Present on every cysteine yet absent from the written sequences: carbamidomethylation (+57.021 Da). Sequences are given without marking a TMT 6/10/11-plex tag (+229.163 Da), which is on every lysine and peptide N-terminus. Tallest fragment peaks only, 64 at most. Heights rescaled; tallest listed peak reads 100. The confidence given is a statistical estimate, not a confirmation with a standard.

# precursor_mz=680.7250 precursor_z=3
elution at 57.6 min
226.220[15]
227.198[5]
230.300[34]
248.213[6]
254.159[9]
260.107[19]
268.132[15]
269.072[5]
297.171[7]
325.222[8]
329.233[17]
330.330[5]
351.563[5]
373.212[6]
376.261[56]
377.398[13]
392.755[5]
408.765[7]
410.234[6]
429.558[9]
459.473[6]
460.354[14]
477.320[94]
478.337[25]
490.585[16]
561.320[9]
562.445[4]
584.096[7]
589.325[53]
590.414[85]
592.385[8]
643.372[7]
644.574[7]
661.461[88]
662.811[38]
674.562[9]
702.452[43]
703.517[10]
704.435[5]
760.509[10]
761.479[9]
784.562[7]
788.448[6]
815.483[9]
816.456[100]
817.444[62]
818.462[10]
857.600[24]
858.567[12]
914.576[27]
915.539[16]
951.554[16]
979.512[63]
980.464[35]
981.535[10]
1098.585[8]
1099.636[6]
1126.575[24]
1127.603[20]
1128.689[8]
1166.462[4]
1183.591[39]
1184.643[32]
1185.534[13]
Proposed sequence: VMEINYFGPVALTK
ID confidence: 0.99
Could also be: n/a
Modified residues: only the fixed ones | Elemental formula: C90[13C]8H156N18[15N]2O24S | Calculated monoisotopic mass: 2039.1531 Da | Precursor error: +0.0 ppm | Explained intensity: 52% | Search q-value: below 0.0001 | Source protein: Dehydrogenase/reductase SDR family member 7B (Dhrs7b, Q99J47) | Residues: 160-173 | Neutral mass: 2039.153 Da | Residues whose order the peaks leave open: M2-E3, I4-N5
Fragment ions:
376.261: y1
477.320: y2
590.414: y3
661.461: y4
760.509: y5
857.600: y6
914.576: y7
329.233: b1
589.325: b3
816.456: b5
979.512: b6
1126.575: b7
1183.591: b8
561.320: a3
788.448: a5
1098.585: a7

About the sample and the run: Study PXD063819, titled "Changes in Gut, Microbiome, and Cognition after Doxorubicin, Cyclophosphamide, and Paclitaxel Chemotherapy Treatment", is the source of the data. Species of origin: Mus musculus. Protein reduced, alkylated, chloroform/methanol extracted, trypsin digested, TMT 10-plex labelled and pooled; high-pH reversed-phase fractionation into 18 super-fractions; nanoLC C18 on Orbitrap Eclipse with SPS-MS3 reporter quantification. Digest: trypsin. The mass spectrometer was Orbitrap Eclipse.